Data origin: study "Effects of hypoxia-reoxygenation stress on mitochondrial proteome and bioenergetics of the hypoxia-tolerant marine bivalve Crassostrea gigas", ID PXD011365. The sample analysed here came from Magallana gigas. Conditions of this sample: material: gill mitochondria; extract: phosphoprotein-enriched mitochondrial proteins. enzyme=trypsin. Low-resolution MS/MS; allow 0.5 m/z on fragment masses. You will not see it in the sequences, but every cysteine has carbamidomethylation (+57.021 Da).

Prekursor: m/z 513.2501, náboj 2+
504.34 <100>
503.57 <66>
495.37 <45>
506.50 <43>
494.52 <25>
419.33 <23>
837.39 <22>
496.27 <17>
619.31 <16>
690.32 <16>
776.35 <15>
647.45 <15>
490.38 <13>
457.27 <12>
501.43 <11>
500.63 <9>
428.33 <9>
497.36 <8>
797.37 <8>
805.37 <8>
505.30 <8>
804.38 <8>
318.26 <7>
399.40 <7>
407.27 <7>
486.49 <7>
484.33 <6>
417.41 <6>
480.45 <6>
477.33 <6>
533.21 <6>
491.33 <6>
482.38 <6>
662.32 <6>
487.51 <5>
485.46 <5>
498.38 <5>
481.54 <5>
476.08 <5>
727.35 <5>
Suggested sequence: STFASANEAK (prob. 0.90)
Mods: none; Elemental formula: C43H68N12O17; Calculated mass: 1024.4825 Da; Matched intensity: 33%; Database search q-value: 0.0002; Order not shown by the fragments: S1-T2, S5-K10
Peak assignments: 504.34 precursor-H2O++ | 419.33 y8++ | 837.39 y8+ | 619.31 y6+ | 690.32 y7+ | 318.26 b3-H2O+ | 407.27 b4+ | 662.32 b7-NH3+